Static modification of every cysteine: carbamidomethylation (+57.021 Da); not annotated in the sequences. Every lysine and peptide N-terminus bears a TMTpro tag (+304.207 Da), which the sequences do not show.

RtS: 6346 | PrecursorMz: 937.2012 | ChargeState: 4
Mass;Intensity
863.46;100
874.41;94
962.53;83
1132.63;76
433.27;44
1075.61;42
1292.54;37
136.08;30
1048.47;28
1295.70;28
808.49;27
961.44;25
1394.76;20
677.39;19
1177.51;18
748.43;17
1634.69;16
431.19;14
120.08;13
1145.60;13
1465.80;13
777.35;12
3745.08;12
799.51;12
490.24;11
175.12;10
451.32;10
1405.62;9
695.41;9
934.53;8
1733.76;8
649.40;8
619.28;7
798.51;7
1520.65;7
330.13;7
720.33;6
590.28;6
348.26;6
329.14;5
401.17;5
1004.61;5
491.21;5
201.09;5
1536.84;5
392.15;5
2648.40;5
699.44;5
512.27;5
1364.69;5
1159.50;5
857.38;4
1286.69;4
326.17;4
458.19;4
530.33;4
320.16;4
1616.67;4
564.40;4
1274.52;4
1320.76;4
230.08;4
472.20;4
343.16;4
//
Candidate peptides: {"QPFADVIGYVAAEEAFVNDIDESSPGTEWER": "very strong, 99%"}
Chemical formula: C161[13C]7H246N38[15N]2O57
Theoretical neutral mass: 3744.7756 Da
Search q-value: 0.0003
Taxon: Rattus norvegicus
Precursor neutral mass: 3744.776 Da
Order not shown by the fragments: E13-F16, W29-E30
Annotation: 175.12 y1; 490.24 y3; 619.28 y4; 720.33 y5; 777.35 y6; 874.41 y7; 961.44 y8; 1048.47 y9; 1177.51 y10; 1292.54 y11; 1405.62 y12; 1520.65 y13; 1634.69 y14; 1733.76 y15; 433.27 b1; 530.33 b2; 677.39 b3; 748.43 b4; 863.46 b5; 962.53 b6; 1075.61 b7; 1132.63 b8; 1295.70 b9; 1394.76 b10; 1465.80 b11; 1536.84 b12; 857.38 y7-NH3; 1159.50 y10-H2O; 1274.52 y11-H2O; 1616.67 y14-H2O; 649.40 a3; 934.53 a6; 201.09 internal-AE; 230.08 internal-ND; 320.16 internal-GYV; 329.14 internal-VND; 330.13 internal-AEE; 343.16 internal-NDI; 401.17 internal-AAEE; 431.19 internal-PFAD; 458.19 internal-NDID; 120.08 immonium F; 136.08 immonium Y

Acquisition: The sample derives from Rattus norvegicus. Conditions of this sample: material: hippocampus; time: aged (70 weeks old at start); tmt mix: ethanol gavage and water gavage rats; fraction: 18. Proteolytic enzyme: trypsin. Mass spectrometer used: Q Exactive HF.